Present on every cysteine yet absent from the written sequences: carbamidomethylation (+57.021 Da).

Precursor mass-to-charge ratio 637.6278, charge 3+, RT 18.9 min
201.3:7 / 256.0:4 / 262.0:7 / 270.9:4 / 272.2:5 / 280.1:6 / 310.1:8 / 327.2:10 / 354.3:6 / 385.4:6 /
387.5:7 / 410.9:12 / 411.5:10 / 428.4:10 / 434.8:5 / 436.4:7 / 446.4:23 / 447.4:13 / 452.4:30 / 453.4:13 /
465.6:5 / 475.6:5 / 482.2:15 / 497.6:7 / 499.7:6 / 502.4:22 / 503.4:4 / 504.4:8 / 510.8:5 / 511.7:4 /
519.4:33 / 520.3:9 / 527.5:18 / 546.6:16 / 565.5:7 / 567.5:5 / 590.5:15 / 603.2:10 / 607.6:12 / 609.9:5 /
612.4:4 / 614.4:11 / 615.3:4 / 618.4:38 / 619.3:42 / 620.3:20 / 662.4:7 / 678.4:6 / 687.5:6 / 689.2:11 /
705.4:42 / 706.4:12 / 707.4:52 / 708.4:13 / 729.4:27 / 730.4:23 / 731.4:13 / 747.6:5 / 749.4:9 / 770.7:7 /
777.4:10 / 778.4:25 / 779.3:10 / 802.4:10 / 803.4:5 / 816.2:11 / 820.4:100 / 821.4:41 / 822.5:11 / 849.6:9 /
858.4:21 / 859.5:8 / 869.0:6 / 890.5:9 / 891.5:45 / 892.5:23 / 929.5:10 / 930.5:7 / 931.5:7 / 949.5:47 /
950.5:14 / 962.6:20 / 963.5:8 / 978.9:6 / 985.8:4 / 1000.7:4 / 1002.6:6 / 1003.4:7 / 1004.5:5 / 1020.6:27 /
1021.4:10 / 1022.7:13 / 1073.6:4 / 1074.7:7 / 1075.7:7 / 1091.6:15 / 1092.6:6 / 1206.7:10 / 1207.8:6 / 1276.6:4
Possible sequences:
1. SDEFWLELALECGADR, 65%
2. SDEFWLELLAECGADR, 10%
Neutral mass: 1909.862 Da
Ion assignments, assuming the first:
707.4: y6
354.3: y6^2+
820.4: y7
410.9: y7^2+
891.5: y8
446.4: y8^2+
567.5: y10^2+
778.4: b6
1020.6: b8
510.8: b8^2+
1091.6: b9
546.6: b9^2+
603.2: b10^2+
747.6: b12^2+
869.0: b15^2+
272.2: y2-18
1073.6: b9-18
802.4: y7-18 or b14-18^2+
708.4: y6 13C
779.3: b6 13C
821.4: y7 13C
892.5: y8 13C
1021.4: b8 13C
1092.6: b9 13C

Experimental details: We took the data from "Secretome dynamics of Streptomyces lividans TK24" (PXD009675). The sample derives from Streptomyces lividans TK24. Recorded for this sample: strain: TK24; material: culture supernatant (secretome); medium: minimal medium; time: late-log exponential phase; method: in-solution digestion. Digest: trypsin. Spectra were acquired by CID fragmentation. Expect fragment mass errors of up to 0.5 m/z.